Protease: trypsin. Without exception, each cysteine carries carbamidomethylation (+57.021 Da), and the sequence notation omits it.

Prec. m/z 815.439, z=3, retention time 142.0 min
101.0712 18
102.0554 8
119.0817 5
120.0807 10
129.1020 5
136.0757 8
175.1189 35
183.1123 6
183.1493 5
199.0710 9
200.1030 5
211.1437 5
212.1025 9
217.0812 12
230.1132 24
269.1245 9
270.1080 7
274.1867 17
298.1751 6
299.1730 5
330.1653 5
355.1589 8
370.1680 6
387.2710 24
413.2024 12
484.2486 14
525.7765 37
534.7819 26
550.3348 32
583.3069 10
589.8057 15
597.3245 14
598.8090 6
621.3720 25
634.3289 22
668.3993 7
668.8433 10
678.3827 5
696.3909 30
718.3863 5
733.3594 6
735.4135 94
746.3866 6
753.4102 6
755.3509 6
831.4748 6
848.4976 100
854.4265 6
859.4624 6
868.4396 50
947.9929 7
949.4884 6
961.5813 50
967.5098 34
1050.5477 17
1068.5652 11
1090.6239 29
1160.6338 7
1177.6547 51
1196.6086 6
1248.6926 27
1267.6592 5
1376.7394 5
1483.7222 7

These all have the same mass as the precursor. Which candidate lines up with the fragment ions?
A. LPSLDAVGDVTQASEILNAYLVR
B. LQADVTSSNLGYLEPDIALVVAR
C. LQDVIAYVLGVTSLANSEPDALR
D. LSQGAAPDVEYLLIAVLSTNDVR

A
Counting the matched b and y ions gives 23 for A, 1 for B, 1 for C and 2 for D.

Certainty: 95%
Interpreted peaks: 175.1189 is y1, 274.1867 is y2, 387.2710 is y3, 550.3348 is y4, 621.3720 is y5, 735.4135 is y6, 848.4976 is y7, 961.5813 is y8, 1090.6239 is y9, 1177.6547 is y10, 1248.6926 is y11, 1376.7394 is y12, 211.1437 is b2, 298.1751 is b3, 597.3245 is b6, 696.3909 is b7, 753.4102 is b8, 868.4396 is b9, 967.5098 is b10, 1068.5652 is b11, 1196.6086 is b12, 1267.6592 is b13, 1483.7222 is b15, 718.3863 is y6-NH3, 831.4748 is y7-NH3, 1160.6338 is y10-NH3, 678.3827 is b7-H2O, 949.4884 is b10-H2O, 1050.5477 is b11-H2O, 183.1493 is a2, 668.3993 is a7, 199.0710 is int SE-H2O, 200.1030 is int QA, 212.1025 is int TQ-H2O, 217.0812 is int SE, 230.1132 is int TQ, 299.1730 is int LNA, 330.1653 is int SEI, 413.2024 is int PSLD, 583.3069 is int PSLDAV, 101.0712 is immonium Q, 102.0554 is immonium E, 136.0757 is immonium Y